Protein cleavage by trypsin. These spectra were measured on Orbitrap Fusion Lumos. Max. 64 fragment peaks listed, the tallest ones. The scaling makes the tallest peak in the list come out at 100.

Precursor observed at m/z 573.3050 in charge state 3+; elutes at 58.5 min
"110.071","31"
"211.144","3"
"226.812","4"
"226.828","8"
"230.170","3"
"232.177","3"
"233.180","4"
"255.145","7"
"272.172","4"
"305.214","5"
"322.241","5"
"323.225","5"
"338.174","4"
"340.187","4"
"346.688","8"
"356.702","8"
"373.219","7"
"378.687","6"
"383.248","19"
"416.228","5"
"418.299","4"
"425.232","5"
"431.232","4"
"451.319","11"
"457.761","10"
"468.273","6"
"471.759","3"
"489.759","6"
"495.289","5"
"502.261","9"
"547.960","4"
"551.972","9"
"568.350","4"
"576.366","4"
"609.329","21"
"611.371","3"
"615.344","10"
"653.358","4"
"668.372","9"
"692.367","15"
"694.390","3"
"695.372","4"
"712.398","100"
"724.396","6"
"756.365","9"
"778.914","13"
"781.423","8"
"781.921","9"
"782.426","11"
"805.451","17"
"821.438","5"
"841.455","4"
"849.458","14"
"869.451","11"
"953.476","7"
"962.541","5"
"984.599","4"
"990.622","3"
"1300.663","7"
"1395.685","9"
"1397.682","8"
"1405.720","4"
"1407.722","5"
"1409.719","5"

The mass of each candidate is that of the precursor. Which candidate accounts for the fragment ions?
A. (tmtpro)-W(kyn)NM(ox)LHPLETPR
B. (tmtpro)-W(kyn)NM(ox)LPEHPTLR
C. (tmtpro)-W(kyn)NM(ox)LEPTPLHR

Answer: A ((tmtpro)-W(kyn)NM(ox)LHPLETPR). b and y ions matched: 13 for A, 7 for B and 7 for C.

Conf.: probable, 90%
Identified fragments:
712.398 → y6
110.071 → Imm-H
609.329 → b2
805.451 → b4-CH4SO
692.367 → b3-CH4SO
849.458 → y7
869.451 → b4
615.344 → y5
551.972 → p-CH4SO^3
756.365 → b3
502.261 → y4
356.702 → y6^2
255.145 → y2-NH3
373.219 → y3
305.214 → cleaved tag
495.289 → b1
416.228 → y7-H2O^2
962.541 → y8
425.232 → y7^2
272.172 → y2
695.372 → y6-NH3
841.455 → a4
340.187 → internal PLE
694.390 → y6-H2O
211.144 → internal PL